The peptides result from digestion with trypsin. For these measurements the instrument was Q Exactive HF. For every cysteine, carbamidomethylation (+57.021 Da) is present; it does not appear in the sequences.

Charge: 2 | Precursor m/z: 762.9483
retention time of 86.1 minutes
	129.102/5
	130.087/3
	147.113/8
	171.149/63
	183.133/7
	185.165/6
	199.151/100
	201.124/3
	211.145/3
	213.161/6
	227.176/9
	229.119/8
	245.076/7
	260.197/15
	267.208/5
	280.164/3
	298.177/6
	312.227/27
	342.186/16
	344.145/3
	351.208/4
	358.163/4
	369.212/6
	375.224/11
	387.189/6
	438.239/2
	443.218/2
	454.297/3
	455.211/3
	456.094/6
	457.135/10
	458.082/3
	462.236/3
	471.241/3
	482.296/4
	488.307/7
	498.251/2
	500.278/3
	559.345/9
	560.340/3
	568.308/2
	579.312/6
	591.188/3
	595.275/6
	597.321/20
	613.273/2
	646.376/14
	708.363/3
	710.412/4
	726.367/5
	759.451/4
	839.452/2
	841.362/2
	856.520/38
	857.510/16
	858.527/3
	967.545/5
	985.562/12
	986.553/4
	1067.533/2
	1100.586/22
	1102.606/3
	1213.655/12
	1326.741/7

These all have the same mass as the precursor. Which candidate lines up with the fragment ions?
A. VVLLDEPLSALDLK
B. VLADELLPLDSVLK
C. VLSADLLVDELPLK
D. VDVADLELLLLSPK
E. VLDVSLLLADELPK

Answer: A

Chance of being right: 99%
Annotation:
171.149  a(2)
856.520  y(8)
312.227  b(3)
1100.586  y(10)
597.321  internal PLSALD
260.197  y(2)
646.376  y(6)
1213.655  y(11)
985.562  y(9)
375.224  y(3)
227.176  internal LL
559.345  y(5)
229.119  internal LD
147.113  y(1)
488.307  y(4)
1326.741  y(12)
245.076  internal DE
369.212  internal PLSA
387.189  internal SALD
213.161  internal VL
185.165  internal VL-CO
298.177  internal PLS
967.545  y(9)-H2O
129.102  y(1)-H2O
358.163  internal LDE
482.296  internal PLSAL
759.451  y(7)
211.145  internal PL
280.164  internal PLS-H2O
471.241  internal LLDE
201.124  internal LS
130.087  y(1)-NH3
455.211  internal LDEP